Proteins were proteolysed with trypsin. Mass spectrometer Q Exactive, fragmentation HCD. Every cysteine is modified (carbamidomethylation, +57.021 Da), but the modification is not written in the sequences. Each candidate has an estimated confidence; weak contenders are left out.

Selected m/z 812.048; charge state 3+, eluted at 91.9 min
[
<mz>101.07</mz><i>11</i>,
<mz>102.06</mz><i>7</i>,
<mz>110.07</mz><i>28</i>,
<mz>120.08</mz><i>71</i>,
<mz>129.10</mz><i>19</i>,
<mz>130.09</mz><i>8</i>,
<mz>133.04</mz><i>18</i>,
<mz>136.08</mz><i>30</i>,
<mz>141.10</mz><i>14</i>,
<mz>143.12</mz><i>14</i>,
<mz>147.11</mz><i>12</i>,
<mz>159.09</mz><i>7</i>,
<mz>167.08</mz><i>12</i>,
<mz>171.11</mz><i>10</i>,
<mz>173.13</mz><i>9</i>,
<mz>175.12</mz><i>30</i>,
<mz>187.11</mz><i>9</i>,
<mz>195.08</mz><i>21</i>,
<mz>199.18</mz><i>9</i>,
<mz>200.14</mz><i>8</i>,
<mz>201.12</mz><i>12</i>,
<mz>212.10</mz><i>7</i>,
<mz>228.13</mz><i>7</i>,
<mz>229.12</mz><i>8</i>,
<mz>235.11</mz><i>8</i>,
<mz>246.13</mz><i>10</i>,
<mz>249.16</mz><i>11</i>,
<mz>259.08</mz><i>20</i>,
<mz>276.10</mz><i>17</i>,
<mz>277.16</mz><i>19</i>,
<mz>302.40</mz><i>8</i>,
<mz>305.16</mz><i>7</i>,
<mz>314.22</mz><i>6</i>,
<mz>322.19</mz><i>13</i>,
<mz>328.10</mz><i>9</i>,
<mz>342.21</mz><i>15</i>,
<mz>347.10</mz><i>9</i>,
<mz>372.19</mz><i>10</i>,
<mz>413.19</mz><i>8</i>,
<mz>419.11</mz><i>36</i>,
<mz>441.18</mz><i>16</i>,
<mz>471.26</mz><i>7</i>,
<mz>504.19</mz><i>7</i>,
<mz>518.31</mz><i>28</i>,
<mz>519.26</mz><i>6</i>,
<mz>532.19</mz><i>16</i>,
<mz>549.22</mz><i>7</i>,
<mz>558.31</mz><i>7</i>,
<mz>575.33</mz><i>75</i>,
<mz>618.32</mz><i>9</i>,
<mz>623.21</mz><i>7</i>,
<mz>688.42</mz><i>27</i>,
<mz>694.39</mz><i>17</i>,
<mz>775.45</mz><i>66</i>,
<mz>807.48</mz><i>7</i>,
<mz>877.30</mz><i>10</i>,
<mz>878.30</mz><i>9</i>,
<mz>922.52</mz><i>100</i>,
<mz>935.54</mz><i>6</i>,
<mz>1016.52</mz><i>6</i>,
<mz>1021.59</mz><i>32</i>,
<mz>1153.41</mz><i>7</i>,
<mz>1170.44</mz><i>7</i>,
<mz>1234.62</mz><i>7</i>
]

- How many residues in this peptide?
  Residue count: 19.

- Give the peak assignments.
  y1+ (175.12), y2+ (322.19), y4+ (518.31), y5+ (575.33), y6+ (688.42), y7+ (775.45), y8+ (922.52), y9+ (1021.59), b2+ (276.10), b4+ (549.22), y2-NH3+ (305.16), y5-NH3+ (558.31), b2-CH4SO+ (212.10), b2-NH3+ (259.08), b3-NH3+ (419.11), b4-NH3+ (532.19), b7-H2O+ (877.30), b9-H2O+ (1153.41), a1+ (101.07), internal IG-CO (143.12), internal IG (171.11), internal SI-CO (173.13), internal SI (201.12), internal FS (235.11), internal K[GG]V-CO (314.22), internal K[GG]V (342.21), internal CAD (347.10), internal EK[GG] (372.19), internal EK[GG]V (471.26), internal FEK[GG] (519.26), internal FEK[GG]V (618.32), E immonium (102.06), F immonium (120.08), C(cam) immonium (133.04)

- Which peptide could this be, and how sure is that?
    QM[Oxidation]CICADFEK[GG]VFSIGPVFR 0.99

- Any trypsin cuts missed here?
  There are none.

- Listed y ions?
  y1, y2, y4, y5, y6, y7, y8 and y9.

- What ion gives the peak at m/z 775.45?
  Ion y7+ is the peak at m/z 775.45: the last 7 residues (SIGPVFR), charge 1+.